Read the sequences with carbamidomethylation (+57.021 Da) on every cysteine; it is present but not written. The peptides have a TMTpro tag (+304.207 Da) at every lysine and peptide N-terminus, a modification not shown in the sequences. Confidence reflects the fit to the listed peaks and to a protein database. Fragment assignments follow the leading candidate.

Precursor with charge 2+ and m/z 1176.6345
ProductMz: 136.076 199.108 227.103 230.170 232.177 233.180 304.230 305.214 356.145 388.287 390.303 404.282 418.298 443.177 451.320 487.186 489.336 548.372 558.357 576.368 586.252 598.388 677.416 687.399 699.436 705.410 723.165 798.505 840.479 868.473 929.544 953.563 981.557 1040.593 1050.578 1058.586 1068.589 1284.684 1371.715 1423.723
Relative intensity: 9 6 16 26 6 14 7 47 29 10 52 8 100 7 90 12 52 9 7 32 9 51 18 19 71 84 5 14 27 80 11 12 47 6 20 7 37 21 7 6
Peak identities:
451.32: y1 +K
598.39: y2 +F
699.44: y3 +T
798.51: y4 +V
929.54: y5 +M
1058.59: y6 +E
1284.68: y8 +PE
1371.72: y9 +S
418.30: b1 +L
489.34: b2 +A
576.37: b3 +S
705.41: b4 +E
868.47: b5 +Y
981.56: b6 +L
1068.59: b7 +S
1423.72: b10 +PEE
558.36: b3-H2O
687.40: b4-H2O
1050.58: b7-H2O
390.30: a1
548.37: a3
677.42: a4
840.48: a5
953.56: a6
1040.59: a7
199.11: int(PE-CO)
227.10: int(PE)
356.15: int(PEE)
443.18: int(SPEE)
487.19: int(PEEM)
586.25: int(PEEMV)
136.08: imm Y
305.21: cleaved tag
Match: LASEYLSPEEMVTFK
Confidence in the match: 0.99
Other candidates: none
Mods: only the fixed ones | Molecular formula: C95[13C]14H172N18[15N]4O32S | Calculated monoisotopic mass: 2351.2580 Da | Precursor error: -1.5 ppm | Matched intensity: 93% | Protein match: U4/U6.U5 tri-snRNP-associated protein 1 (Sart1, Q5XIW8) | Organism: Rattus norvegicus | Residues the ladder does not order: P8-E9

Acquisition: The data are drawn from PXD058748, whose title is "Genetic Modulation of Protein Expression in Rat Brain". Organism: Rattus norvegicus. Experimental condition: material: whole brain. Cleavage enzyme: trypsin. Instrument and fragmentation method: Orbitrap Fusion, HCD.